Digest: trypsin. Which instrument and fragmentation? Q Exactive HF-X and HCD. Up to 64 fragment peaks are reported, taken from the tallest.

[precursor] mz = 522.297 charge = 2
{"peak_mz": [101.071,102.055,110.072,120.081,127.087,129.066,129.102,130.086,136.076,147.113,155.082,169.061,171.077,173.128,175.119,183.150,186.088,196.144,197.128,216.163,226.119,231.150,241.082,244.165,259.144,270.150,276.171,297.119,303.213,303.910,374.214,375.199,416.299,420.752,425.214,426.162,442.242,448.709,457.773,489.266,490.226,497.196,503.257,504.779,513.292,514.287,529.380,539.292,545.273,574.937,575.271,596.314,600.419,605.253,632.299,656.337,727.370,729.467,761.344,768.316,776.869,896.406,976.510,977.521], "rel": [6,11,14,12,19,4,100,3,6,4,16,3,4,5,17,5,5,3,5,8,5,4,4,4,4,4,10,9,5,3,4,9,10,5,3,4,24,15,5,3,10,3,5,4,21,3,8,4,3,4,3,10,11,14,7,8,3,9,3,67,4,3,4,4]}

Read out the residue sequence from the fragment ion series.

Precursor m/z 522.297, charge 2+, neutral mass 1042.579 Da.

Series: y; read from: C-terminus; start: water plus a proton (19.018):
y1 175.119: +156.101 = R
y2 303.213: +128.094 = K
y3 416.299: +113.086 = L/I
y4 529.380: +113.081 = L/I
y5 600.419: +71.039 = A
y6 729.467: +129.048 = E
Last y ion to MH+: 314.12 = a gap that may be Q + W (this step gives no order)

Result: [314.12 Da]EALLKR, incomplete where a mass is shown. Mass does not tell L from I, so L stands for either.

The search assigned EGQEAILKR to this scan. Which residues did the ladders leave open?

EGQ weighs 314.123, for the gap of 314.12.
Calculated mass 1042.577 Da; observed 1042.579 Da.

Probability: 99%
Annotation: 175.119 (y1 +R); 303.213 (y2 +K); 416.299 (y3 +L); 529.380 (y4 +I); 600.419 (y5 +A); 729.467 (y6 +E); 457.773 (y8^2 +GQ); 420.752 (y7-NH3^2); 169.061 (b2-H2O); 297.119 (b3-H2O); 426.162 (b4-H2O); 497.196 (b5-H2O); 102.055 (a1); 513.292 (prec-H2O^2); 101.071 (Imm-Q)
Another precursor seems to contribute: FKYDDAER [z=2] - 276.171 (b2); 375.199 (y3); 490.226 (y4); 605.253 (y5); 768.316 (y6); 896.406 (y7)